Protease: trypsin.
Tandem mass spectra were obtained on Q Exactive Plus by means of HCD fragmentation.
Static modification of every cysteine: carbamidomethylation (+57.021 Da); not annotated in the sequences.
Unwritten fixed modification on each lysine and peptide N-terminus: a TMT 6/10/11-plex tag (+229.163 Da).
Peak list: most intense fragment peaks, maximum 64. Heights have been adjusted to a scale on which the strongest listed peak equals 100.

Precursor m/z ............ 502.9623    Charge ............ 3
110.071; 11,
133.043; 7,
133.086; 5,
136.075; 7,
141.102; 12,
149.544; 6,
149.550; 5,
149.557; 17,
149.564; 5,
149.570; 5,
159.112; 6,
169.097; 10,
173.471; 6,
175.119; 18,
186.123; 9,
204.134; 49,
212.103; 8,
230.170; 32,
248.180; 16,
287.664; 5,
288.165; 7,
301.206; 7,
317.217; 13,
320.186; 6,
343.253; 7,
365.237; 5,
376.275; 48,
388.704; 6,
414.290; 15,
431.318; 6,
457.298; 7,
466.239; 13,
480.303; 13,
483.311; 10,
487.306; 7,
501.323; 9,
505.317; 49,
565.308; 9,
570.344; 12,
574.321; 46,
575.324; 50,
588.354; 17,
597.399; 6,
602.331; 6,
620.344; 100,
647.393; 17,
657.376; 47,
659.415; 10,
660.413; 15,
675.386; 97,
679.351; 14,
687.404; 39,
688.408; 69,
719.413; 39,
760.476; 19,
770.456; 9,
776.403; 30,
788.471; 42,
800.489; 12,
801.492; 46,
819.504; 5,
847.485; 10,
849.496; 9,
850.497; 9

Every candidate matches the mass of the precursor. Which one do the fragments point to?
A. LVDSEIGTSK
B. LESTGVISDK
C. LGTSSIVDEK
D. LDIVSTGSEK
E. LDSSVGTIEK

The answer is C. Counting the matched b and y ions gives 2 for A, 2 for B, 9 for C, 3 for D and 3 for E.

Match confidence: 99%
Ion assignments:
230.170	intact tag
343.253	b1
376.275	y1
483.311	b3-H2O
487.306	y2-H2O
501.323	b3
505.317	y2
570.344	b4-H2O
588.354	b4
602.331	y3-H2O
620.344	y3
647.393	a5
657.376	b5-H2O
675.386	b5
719.413	y4
760.476	a6
770.456	b6-H2O
788.471	b6